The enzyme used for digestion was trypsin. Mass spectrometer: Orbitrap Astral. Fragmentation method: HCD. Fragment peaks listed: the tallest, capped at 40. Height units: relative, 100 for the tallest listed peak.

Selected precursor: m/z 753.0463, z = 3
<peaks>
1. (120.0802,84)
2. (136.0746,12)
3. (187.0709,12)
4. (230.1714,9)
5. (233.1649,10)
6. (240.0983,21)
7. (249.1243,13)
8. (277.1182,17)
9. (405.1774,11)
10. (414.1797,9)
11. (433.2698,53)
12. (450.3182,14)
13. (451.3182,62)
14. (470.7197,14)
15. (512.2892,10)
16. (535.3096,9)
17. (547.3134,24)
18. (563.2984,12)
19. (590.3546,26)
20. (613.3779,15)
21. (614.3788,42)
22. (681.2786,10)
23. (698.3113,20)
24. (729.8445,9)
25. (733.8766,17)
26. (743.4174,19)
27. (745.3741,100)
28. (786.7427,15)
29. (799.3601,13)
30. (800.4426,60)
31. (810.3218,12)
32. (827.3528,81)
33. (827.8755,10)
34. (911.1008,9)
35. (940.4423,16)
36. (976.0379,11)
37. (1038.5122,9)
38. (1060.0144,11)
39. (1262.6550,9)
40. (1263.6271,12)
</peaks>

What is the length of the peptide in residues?
Residue count: 13.

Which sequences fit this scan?
[+304.2071]-QNC[+47.9847]ELFEQLGEYK[+304.2071] (90%)

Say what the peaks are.
F immonium (120.0802) | Y immonium (136.0746) | internal-GE (187.0709) | internal-FE-CO (249.1243) | internal-FE (277.1182) | internal-FEQ (405.1774) | b1 (433.2698) | y1 (451.3182) | y6-H2O^2 (512.2892) | b2 (547.3134) | y2 (614.3788) | b3-NH3 (681.2786) | b3 (698.3113) | y3 (743.4174) | y4 (800.4426) | b4-NH3 (810.3218) | b4 (827.3528) | b5 (940.4423)

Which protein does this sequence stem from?
Albumin (ALB, P02768), residues 414 to 426.

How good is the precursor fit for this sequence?
With a calculated m/z of 753.0483, the error comes to -2.6 ppm.

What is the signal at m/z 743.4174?
The signal at m/z 743.4174 corresponds to y3, namely the last 3 residues (EYK), charge 1+.

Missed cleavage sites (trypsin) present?
Missed cleavages: none.